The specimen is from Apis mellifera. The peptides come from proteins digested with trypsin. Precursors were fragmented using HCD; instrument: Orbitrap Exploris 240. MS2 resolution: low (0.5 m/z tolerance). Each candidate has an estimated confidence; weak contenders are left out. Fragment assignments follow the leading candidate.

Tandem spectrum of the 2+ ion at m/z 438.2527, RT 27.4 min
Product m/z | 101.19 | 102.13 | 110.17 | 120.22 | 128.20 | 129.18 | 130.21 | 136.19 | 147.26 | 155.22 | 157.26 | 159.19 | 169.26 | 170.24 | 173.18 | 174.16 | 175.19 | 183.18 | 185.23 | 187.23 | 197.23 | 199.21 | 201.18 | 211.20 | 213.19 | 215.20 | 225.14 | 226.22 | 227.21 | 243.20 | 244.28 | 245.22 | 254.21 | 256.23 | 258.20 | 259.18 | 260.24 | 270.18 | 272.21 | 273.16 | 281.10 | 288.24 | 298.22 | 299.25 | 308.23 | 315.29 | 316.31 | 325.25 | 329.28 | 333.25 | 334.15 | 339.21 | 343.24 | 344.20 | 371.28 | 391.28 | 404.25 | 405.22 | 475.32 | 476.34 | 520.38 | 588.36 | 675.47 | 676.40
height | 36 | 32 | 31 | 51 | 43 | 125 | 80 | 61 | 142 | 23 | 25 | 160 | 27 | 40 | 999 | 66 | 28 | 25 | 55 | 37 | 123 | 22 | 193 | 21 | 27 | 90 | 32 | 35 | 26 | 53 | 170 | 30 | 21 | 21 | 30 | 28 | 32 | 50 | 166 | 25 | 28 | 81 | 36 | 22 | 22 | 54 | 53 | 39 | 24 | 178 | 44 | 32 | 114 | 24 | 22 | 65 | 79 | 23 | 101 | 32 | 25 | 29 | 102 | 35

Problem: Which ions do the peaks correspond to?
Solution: 129.18 -> y1-H2O, 147.26 -> y1, 159.19 -> Imm-W, 173.18 -> a2, 183.18 -> b2-H2O, 201.18 -> b2, 260.24 -> a3, 270.18 -> b3-H2O, 288.24 -> b3, 333.25 -> y2, 404.25 -> y3, 405.22 -> y3 isotope, 475.32 -> y4, 476.34 -> y4 isotope, 588.36 -> y5, 675.47 -> y6, 676.40 -> y6 isotope

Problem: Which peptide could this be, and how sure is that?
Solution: SLSIAAWK - 99%